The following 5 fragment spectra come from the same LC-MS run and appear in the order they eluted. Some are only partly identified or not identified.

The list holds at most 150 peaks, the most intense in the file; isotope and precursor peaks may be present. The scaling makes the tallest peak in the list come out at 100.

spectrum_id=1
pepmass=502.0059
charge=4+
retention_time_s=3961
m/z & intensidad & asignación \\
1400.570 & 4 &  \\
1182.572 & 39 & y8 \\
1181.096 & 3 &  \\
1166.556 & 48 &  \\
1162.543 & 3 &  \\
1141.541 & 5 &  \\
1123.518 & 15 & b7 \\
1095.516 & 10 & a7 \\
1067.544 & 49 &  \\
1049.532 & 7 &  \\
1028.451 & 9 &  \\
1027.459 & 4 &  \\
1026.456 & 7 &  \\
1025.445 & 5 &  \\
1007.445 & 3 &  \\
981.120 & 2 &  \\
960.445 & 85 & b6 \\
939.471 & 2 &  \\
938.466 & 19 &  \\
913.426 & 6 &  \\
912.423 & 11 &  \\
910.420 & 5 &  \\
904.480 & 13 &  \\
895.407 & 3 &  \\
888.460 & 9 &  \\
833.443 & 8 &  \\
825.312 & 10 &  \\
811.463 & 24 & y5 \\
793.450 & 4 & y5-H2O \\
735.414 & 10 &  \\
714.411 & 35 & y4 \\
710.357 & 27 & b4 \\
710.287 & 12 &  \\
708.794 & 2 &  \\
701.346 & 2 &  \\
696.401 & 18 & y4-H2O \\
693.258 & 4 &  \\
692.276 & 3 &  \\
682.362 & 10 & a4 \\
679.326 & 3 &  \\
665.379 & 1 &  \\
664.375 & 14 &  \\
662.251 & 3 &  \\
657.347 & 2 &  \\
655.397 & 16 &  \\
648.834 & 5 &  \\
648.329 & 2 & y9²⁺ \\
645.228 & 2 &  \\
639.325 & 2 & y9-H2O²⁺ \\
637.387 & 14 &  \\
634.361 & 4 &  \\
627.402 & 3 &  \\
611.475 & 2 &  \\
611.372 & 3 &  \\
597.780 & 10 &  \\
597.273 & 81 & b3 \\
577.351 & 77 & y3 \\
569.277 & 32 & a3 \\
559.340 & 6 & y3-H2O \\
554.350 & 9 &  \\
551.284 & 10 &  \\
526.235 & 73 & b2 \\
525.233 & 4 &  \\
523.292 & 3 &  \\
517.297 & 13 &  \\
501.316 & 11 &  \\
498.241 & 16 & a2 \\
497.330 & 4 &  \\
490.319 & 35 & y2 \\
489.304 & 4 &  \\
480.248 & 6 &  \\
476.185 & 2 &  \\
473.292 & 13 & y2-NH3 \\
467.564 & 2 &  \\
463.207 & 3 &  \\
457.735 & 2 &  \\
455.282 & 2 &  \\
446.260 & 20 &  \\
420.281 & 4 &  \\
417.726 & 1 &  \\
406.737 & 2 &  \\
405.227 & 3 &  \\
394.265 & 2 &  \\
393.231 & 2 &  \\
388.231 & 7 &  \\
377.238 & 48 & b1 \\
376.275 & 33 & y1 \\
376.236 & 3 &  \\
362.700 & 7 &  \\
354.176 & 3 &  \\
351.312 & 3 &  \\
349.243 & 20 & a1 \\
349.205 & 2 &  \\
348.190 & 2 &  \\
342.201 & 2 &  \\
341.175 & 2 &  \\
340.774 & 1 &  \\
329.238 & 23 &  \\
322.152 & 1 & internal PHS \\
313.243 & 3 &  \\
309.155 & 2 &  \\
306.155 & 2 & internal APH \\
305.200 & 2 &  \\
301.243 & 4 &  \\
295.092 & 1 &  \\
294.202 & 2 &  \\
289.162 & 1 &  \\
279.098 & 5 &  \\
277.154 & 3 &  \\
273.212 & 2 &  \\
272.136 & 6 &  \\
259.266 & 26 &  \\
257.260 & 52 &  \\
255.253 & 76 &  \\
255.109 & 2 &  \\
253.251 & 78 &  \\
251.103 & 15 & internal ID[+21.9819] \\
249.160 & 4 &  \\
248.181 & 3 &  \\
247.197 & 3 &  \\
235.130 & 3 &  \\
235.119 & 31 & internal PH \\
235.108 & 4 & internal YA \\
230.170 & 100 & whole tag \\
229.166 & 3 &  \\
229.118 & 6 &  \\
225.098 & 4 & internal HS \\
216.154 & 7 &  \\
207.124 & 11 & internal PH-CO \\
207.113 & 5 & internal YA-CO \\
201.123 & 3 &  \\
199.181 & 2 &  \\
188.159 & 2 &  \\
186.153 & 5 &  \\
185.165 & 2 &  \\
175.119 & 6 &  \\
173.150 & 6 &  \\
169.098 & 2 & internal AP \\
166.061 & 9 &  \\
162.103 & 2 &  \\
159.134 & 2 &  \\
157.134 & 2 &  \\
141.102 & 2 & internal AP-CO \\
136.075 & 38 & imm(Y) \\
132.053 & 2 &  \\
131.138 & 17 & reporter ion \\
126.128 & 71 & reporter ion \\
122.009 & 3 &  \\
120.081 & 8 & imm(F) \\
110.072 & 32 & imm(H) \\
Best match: [TMT6plex]-FC[Methylthio]ALIDYAPHSNK[TMT6plex], carrying a sodium ion in place of a proton (+21.982 Da) at an undetermined site (0.40)

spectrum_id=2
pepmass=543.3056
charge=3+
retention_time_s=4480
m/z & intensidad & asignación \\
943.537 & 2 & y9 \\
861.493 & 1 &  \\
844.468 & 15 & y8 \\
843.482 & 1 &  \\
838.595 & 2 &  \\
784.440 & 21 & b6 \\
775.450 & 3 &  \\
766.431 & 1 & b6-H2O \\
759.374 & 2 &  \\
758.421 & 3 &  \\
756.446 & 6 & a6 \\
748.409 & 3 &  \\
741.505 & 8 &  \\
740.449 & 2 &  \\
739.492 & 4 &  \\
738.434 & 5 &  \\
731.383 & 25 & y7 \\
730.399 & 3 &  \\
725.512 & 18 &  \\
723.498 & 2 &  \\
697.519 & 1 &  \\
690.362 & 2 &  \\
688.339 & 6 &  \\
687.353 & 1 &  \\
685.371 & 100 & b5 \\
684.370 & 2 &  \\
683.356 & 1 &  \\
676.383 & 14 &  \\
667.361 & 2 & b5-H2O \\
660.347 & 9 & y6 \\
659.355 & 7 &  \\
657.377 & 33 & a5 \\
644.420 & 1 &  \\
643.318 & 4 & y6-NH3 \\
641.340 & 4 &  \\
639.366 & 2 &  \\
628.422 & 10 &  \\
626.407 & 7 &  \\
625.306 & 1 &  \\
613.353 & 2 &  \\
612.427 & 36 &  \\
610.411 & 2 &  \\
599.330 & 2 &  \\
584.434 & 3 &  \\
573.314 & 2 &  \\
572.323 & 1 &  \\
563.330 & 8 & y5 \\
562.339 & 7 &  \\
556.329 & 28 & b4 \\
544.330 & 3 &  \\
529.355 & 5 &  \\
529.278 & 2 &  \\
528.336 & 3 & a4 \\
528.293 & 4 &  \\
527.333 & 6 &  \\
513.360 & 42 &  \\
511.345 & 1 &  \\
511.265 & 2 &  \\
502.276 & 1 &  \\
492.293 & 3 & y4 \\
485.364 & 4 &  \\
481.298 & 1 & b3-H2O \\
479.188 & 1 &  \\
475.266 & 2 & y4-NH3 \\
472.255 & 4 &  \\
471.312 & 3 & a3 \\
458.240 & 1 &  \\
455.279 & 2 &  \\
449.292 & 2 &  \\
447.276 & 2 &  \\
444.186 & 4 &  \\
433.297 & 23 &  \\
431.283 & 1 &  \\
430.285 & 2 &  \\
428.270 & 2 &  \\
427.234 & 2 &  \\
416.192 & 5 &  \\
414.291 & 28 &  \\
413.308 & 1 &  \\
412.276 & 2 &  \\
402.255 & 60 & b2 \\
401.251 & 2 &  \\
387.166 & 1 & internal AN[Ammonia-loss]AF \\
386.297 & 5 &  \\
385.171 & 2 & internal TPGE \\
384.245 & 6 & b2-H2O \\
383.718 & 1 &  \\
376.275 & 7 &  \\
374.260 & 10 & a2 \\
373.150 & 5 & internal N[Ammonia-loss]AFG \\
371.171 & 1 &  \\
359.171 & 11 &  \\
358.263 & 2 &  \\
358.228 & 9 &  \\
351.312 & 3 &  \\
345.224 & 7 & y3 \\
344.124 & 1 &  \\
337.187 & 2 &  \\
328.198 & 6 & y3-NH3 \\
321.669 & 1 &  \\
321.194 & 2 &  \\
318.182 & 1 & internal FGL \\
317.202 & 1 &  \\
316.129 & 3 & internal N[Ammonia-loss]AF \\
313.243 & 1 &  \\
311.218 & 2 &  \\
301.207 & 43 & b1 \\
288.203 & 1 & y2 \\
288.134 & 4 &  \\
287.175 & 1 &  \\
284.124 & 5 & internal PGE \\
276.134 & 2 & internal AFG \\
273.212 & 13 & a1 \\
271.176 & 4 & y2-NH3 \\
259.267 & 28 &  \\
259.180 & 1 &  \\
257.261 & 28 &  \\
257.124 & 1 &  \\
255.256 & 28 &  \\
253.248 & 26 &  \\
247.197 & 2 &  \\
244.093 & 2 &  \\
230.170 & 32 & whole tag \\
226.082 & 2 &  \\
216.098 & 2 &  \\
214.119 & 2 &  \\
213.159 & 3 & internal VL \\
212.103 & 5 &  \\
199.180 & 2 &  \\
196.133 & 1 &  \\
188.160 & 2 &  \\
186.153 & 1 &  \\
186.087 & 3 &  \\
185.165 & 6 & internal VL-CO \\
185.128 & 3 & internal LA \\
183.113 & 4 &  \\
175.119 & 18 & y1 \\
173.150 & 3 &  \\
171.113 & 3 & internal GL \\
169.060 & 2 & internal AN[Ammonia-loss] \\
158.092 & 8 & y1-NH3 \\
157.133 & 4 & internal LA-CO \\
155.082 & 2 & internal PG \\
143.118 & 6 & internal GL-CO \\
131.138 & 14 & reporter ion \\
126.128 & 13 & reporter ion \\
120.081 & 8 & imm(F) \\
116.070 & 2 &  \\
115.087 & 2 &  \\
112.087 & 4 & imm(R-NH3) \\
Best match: [TMT6plex]-ATPGEVLAN[Ammonia-loss]AFGLR (0.75)

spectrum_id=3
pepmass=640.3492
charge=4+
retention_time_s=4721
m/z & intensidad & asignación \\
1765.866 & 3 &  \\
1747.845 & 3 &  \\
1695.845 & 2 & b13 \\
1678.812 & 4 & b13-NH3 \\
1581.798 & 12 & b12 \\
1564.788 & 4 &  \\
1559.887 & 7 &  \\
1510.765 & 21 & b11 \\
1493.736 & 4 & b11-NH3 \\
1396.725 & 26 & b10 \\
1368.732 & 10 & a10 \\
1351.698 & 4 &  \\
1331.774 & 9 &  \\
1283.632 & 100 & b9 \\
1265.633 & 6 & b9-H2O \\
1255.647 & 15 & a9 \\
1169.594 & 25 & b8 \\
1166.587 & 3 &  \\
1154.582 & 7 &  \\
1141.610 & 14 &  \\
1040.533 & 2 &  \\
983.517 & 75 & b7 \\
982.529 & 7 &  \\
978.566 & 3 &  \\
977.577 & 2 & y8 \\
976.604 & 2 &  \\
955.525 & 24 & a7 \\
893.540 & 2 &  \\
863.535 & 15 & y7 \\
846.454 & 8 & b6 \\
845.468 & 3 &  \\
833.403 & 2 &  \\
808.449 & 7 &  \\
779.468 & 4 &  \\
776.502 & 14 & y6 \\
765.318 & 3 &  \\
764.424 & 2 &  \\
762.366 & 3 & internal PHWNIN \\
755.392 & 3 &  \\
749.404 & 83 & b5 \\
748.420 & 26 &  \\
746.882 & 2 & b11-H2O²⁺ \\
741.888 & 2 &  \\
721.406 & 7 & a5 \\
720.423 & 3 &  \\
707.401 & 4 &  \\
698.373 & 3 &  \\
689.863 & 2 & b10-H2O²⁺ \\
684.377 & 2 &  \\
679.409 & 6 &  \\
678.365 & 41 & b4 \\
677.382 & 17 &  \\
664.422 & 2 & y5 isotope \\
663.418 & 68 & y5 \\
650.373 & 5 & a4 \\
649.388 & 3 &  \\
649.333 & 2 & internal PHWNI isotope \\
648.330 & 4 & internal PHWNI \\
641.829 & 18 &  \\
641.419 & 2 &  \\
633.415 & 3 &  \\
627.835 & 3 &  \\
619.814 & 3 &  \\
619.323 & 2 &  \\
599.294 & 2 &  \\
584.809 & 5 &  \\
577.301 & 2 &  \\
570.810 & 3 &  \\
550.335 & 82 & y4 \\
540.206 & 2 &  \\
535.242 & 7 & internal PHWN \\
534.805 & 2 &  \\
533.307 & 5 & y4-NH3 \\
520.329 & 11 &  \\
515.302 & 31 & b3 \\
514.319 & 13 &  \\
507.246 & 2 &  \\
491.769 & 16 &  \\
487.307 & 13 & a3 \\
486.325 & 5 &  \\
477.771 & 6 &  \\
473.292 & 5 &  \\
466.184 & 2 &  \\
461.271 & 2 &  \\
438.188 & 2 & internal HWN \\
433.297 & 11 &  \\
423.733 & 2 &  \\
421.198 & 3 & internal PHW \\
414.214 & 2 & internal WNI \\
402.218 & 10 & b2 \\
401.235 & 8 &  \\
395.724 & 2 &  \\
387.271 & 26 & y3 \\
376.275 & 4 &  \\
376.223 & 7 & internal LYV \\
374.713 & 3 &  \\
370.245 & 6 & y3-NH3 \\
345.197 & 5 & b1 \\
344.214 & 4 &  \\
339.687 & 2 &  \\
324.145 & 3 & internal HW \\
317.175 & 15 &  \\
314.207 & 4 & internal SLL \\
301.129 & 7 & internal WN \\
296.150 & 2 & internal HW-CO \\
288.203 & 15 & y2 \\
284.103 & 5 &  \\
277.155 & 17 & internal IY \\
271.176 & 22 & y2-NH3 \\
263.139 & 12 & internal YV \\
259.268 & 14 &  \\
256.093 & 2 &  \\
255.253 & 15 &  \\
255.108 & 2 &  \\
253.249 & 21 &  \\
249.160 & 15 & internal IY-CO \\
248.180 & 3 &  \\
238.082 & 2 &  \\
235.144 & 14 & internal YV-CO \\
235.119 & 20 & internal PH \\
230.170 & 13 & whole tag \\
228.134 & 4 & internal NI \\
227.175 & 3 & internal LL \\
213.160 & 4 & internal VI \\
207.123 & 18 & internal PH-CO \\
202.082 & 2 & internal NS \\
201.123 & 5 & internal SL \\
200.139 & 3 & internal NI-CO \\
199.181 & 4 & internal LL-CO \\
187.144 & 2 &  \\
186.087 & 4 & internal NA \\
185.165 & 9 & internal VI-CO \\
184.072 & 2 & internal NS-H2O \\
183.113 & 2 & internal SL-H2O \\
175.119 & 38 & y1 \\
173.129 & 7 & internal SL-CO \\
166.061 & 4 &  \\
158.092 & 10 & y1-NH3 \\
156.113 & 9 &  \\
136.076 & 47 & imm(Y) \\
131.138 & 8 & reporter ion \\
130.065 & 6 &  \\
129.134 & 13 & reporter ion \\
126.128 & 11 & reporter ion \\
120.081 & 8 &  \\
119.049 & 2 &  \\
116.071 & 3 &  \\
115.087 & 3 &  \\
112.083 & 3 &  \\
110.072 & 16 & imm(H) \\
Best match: [TMT6plex]-N[Deamidated]GIYAPHWNINANSLLYVIR (0.95)
Modifications: a TMT 6/10/11-plex tag on the N-terminus and deamidation on N1
Explained intensity: 73%

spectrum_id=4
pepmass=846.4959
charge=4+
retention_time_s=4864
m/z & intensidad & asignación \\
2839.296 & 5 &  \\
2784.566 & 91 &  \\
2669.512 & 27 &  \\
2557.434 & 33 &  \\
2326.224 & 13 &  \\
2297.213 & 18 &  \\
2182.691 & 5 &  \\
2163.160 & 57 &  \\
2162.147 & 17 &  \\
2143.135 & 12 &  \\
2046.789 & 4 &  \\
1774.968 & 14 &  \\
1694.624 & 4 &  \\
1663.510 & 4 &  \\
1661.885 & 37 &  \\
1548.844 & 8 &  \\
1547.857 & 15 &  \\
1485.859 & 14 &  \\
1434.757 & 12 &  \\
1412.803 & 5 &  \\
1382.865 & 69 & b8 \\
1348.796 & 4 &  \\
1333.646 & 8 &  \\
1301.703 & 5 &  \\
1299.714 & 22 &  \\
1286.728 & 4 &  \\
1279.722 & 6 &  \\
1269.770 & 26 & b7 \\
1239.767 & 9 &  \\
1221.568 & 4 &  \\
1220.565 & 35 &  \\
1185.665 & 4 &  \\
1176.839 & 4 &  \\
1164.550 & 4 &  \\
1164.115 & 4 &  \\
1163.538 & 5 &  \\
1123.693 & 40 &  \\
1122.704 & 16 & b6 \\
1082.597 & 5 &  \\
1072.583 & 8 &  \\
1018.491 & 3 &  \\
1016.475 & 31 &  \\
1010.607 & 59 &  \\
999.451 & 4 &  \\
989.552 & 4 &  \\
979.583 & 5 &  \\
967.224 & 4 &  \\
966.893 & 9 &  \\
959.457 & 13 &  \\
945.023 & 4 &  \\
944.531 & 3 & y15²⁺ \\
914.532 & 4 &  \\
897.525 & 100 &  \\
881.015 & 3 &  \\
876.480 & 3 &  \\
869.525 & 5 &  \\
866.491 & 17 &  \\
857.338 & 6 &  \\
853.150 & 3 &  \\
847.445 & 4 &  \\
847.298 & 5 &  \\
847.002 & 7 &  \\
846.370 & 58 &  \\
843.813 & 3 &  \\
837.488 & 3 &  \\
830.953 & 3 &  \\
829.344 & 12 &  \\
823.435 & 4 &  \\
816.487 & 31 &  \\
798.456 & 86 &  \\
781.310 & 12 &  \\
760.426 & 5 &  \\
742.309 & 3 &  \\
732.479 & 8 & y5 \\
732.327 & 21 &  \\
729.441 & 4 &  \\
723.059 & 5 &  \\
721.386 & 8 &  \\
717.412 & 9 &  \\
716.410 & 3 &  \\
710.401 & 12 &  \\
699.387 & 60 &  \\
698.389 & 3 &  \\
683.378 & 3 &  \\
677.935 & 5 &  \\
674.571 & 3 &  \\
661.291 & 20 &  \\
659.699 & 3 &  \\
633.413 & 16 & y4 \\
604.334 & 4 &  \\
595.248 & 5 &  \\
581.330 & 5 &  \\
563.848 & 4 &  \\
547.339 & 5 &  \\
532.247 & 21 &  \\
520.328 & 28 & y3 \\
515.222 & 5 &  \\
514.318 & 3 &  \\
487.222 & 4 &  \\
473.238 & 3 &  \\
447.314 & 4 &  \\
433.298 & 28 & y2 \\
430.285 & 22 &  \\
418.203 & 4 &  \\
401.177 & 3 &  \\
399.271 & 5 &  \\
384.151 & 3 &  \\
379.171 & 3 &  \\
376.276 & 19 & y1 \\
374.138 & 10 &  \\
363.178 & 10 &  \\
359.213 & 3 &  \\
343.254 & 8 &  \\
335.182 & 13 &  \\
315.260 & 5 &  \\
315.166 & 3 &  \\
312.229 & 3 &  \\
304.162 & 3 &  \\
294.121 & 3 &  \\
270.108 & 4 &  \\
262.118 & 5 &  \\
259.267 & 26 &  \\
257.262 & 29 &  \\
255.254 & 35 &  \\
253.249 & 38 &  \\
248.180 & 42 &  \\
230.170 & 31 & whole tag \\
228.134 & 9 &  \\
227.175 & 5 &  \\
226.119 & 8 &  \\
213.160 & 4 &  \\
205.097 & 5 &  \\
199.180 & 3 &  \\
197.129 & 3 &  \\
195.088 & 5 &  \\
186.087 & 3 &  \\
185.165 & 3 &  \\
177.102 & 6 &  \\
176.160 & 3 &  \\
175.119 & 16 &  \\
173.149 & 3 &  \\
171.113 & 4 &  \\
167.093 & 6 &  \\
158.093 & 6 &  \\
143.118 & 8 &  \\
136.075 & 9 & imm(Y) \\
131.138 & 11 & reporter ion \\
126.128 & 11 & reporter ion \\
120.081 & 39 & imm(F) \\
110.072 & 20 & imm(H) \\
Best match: [TMT6plex]-SK[TMT6plex]PHTIFLLQHTDADYILVVLSGK[TMT6plex] (0.40)

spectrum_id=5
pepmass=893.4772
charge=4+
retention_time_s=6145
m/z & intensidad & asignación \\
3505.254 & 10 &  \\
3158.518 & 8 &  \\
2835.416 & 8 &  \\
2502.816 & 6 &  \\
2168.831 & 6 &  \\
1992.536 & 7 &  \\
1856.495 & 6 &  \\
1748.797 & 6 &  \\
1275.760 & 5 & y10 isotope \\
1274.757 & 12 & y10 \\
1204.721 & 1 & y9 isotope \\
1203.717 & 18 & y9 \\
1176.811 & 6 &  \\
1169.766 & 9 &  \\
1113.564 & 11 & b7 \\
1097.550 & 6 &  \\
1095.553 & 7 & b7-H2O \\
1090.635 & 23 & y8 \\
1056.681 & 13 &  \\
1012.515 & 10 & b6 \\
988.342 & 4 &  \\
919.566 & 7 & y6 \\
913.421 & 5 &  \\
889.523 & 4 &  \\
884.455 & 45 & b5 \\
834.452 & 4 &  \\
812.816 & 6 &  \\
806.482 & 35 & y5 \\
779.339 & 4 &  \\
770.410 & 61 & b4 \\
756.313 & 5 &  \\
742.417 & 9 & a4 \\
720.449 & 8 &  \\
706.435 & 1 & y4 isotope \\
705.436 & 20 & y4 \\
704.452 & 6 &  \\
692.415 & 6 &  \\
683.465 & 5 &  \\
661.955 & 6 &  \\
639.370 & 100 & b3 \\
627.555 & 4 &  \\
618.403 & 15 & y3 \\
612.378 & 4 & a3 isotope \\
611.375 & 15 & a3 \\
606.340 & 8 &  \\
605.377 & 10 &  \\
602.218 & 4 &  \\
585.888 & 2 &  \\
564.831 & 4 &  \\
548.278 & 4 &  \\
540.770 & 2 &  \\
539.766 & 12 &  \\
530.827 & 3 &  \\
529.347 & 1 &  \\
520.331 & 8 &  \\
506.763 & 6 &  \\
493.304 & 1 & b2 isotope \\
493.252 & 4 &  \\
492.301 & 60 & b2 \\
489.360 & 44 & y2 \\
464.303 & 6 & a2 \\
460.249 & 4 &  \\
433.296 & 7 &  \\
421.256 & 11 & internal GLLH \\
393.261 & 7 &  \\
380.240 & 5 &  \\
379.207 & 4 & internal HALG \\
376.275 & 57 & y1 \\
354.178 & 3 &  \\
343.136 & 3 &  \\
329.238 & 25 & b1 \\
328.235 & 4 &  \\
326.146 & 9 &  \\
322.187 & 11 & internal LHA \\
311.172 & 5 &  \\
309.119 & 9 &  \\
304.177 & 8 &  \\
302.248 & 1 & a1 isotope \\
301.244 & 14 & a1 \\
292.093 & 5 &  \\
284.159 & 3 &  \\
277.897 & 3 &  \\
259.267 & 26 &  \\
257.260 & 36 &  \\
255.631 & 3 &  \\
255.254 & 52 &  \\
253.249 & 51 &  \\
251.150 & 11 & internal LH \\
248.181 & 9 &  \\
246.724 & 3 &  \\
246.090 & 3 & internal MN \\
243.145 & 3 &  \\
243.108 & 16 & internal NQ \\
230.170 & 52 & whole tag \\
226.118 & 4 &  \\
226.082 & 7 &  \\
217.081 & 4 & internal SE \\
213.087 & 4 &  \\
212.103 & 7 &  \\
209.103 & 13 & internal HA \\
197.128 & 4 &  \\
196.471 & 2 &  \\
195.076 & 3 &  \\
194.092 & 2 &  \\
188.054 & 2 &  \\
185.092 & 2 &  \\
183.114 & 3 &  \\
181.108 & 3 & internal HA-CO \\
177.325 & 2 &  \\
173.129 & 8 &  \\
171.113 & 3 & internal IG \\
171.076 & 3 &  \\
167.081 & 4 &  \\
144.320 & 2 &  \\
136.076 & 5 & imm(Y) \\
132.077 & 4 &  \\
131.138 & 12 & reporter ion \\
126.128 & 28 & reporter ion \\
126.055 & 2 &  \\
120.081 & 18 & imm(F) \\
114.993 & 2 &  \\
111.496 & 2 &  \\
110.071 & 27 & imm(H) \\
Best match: [+229.1629]-VYFMNQTVGNAC[+45.9877]GTIGLLHALGNITSEIK[+229.1629] isolated at M+2 (0.85); alternatively [+229.1629]-VYFMNQTVGN[+0.9840]AC[+45.9877]GTIGLLHALGNITSEIK[+229.1629] isolated at M+1 (0.05)
A deamidated peptide is hard to tell from a heavier isotope of the unmodified one.
Organism: Pisum sativum

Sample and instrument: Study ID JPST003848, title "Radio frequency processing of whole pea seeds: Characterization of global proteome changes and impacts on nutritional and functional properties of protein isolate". This sample is of Lathyrus oleraceus subsp. oleraceus origin. Recorded for this sample: material: seed protein isolate. Proteins were cut into peptides with trypsin. Instrument | Q Exactive.